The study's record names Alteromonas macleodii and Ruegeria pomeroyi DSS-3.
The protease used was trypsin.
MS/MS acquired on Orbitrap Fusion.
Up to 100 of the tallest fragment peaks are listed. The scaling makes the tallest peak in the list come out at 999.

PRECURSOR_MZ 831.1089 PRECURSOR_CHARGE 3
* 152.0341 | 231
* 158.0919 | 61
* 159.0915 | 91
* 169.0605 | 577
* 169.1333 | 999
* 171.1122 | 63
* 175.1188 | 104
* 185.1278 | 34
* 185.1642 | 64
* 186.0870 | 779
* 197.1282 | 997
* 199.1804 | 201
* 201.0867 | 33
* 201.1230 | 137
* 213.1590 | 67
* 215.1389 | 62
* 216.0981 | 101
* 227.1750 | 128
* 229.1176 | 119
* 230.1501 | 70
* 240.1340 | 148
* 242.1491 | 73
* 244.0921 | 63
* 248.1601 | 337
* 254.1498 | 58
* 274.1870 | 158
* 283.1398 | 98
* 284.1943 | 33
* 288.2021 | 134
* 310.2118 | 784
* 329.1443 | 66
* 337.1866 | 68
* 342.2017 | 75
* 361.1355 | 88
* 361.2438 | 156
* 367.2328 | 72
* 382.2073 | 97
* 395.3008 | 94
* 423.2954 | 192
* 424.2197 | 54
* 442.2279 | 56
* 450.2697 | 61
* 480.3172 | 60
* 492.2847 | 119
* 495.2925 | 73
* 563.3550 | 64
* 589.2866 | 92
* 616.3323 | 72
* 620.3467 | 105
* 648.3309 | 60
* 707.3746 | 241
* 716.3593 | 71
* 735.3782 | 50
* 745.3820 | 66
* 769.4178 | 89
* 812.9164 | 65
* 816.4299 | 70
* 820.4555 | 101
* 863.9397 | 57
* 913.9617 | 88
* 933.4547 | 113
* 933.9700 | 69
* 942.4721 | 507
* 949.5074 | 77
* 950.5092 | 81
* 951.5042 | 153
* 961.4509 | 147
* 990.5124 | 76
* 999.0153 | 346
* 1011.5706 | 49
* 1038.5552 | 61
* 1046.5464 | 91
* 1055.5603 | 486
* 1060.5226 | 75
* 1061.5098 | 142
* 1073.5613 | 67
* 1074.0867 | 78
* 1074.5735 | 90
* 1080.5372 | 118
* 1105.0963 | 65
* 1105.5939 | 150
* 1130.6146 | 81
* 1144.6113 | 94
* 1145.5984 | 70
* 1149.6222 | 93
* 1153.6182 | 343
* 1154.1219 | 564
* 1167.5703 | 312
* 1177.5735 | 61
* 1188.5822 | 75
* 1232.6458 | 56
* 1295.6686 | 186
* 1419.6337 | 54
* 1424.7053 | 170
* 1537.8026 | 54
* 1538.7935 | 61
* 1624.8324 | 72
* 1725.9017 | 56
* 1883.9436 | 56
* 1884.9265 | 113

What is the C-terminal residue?
Lysine (K)

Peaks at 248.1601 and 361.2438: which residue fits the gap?
Difference 113.0837, in line with leucine or isoleucine (L/I) (residue mass 113.0841).

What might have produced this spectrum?
GQPVLLGTTSIEKSEMLSQMLTK [confident]

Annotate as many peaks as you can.
  158.0919 a2
  169.0605 b2-NH3
  169.1333 int PV-CO
  171.1122 int LG
  185.1642 int VL-CO
  186.0870 b2
  197.1282 int PV
  199.1804 int LL-CO
  201.1230 int SI
  213.1590 int VL
  215.1389 int LT
  216.0981 int SQ
  227.1750 int LL
  230.1501 y2-H2O
  248.1601 y2
  283.1398 b3
  284.1943 int LLG
  310.2118 int PVL
  361.2438 y3
  382.2073 b4
  423.2954 int PVLL
  480.3172 int PVLLG
  492.2847 y4
  495.2925 b5
  620.3467 y5
  648.3309 y11 2+
  707.3746 y6
  769.4178 y21 3+
  812.9164 y14 2+
  820.4555 y7
  913.9617 y16 2+
  933.9700 y17-NH3 2+
  942.4721 y17 2+
  951.5042 y8
  990.5124 y18-NH3 2+
  999.0153 y18 2+
  1046.5464 y19-H2O 2+
  1055.5603 y19 2+
  1080.5372 y9
  1105.0963 y20 2+
  1105.5939 y20 2+ 13C
  1144.6113 y21-H2O 2+
  1153.6182 y21 2+
  1154.1219 y21 2+ 13C
  1167.5703 y10
  1295.6686 y11
  1424.7053 y12
  1537.8026 y13
  1538.7935 y13 13C
  1624.8324 y14
  1883.9436 y17